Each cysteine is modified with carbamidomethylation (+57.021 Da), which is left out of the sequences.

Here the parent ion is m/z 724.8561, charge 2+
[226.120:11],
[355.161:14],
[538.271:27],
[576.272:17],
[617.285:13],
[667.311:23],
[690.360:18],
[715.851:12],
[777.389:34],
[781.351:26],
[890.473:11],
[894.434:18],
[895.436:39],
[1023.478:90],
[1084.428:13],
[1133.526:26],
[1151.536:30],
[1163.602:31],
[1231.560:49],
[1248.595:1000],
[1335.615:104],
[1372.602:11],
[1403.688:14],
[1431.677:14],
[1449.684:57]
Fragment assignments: 667.311 y5 | 781.351 y6 | 894.434 y7 | 1023.478 y8 | 1151.536 y9 | 576.272 y9++ | 1248.595 y10 | 1335.615 y11 | 1133.526 y9-H2O | 1231.560 y10-NH3 | 715.851 precursor-H2O++ | 226.120 int PQ | 355.161 int PQE
Proposed peptide: LSPQELNEEFSR (confidence 0.99)
Mods: none
Formula: C62H97N17O23
Theoretical neutral mass: 1447.6943 Da
Mass error: +2.3 ppm
Share of listed intensity explained: 83%
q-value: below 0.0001
Order not shown by the fragments: E8-R12

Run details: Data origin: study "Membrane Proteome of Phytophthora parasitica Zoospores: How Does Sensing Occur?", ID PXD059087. The biological source of the sample is Phytophthora nicotianae. Flagella and cell bodies separated, membrane proteins enriched (Mem-PER kit), SDS-PAGE gel bands trypsin-digested, C18 desalted; nanoElute C18 Aurora column, timsTOF Pro, positive DDA-PASEF, PEAKS label-free quantification. Experimental condition: material: zoospore flagella membrane fraction; time: zoospore stage; medium: V8 liquid medium, then 2% water agar for 7 days, zoospores released in water; extract: membrane-enriched (Mem-PER), SDS-PAGE gel band in-gel tryptic digest. The sample was digested using trypsin. Instrument used: timsTOF Pro.